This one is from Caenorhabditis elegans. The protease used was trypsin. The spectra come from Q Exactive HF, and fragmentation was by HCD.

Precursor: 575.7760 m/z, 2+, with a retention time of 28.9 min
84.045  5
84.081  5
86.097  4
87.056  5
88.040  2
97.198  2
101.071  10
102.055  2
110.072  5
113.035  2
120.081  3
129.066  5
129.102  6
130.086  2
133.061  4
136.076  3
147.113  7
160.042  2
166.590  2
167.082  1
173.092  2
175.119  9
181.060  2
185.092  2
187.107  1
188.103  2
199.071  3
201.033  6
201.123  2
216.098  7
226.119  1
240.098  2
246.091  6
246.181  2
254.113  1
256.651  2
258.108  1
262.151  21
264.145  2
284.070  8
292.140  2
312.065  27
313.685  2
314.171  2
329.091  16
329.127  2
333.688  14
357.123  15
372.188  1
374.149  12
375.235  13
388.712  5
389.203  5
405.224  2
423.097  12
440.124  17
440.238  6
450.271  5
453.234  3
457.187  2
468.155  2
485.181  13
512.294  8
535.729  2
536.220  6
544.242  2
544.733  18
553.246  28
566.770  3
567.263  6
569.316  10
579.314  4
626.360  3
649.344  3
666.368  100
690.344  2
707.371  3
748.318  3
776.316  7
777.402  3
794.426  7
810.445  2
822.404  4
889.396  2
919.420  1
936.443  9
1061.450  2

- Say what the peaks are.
  84.045 imm(Q-17), 86.097 imm(L/I), 101.071 imm(Q), 110.072 imm(H), 175.119 y1, 201.123 internal-IS, 226.119 internal-QP, 256.651 y4^2+, 262.151 y2, 292.140 internal-PGH, 329.127 a2, 333.688 y6^2+, 357.123 b2, 375.235 y3, 388.712 y7-18^2+, 389.203 y7-17^2+, 405.224 internal-PGHI, 453.234 y8-17^2+, 457.187 a3, 468.155 b3-17, 485.181 b3, 512.294 y4, 566.770 prec-18^2+, 567.263 prec-17^2+, 569.316 y5, 649.344 y6-17, 666.368 y6, 748.318 a6, 776.316 b6, 777.402 y7-17, 794.426 y7, 889.396 b7

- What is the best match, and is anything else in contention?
  C(nem)QQPGHISR
Match confidence: 99%

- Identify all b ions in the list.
  b2, b3, b6 and b7.